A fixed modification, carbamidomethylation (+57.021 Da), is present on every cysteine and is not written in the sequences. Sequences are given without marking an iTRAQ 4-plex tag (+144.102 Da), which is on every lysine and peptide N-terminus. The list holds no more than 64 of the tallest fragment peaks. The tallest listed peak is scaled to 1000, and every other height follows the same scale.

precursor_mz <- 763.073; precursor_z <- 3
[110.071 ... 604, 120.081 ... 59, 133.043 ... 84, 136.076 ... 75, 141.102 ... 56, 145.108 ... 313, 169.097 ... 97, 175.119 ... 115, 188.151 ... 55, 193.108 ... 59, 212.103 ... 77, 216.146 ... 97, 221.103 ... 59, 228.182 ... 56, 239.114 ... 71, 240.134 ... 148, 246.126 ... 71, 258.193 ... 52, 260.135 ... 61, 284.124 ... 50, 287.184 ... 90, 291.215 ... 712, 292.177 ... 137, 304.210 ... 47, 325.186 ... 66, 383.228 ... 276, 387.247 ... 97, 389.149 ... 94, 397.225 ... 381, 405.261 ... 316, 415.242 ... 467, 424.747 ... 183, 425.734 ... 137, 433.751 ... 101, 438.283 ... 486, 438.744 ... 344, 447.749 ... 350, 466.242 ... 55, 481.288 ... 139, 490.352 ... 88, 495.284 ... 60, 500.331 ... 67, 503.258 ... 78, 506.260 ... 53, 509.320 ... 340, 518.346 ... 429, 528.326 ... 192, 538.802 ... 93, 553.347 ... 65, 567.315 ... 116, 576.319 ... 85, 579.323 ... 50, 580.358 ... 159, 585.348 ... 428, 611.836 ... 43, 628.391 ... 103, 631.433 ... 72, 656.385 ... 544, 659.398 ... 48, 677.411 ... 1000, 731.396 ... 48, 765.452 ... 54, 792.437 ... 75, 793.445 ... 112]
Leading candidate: AAQIGAHTLSGACLDPAAFK
Confidence: 0.99
Modifications: only the fixed ones; Formula: C95[13C]6H163N27[15N]2O29S; Bonds covered: 16 of 19; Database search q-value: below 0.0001; Precursor neutral mass: 2286.197 Da
Fragment annotation: y1 = 291.215, y2 = 438.283, y3 = 509.320, y4 = 580.358, y5 = 677.411, y6 = 792.437, b1 = 216.146, b2 = 287.184, b3 = 415.242, b4 = 528.326, b5 = 585.348, b6 = 656.385, b7 = 793.445, b7++ = 397.225, b8++ = 447.749, b11++ = 576.319, b12++ = 611.836, b8-H2O++ = 438.744, b9-H2O++ = 495.284, b10-H2O++ = 538.802, b11-H2O++ = 567.315, a1 = 188.151, a3 = 387.247, a4 = 500.331, a6 = 628.391, a7 = 765.452, int. PA-CO = 141.102, int. PA = 169.097, int. HT-H2O = 221.103, int. HT = 239.114, int. PAA = 240.134, int. DPA = 284.124, int. CLD = 389.149, imm H = 110.071, imm F = 120.081, imm C(cam) = 133.043, tag ion = 145.108

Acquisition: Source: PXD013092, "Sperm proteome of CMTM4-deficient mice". This one is from Mus musculus. enzyme=trypsin. Spectra from Q Exactive.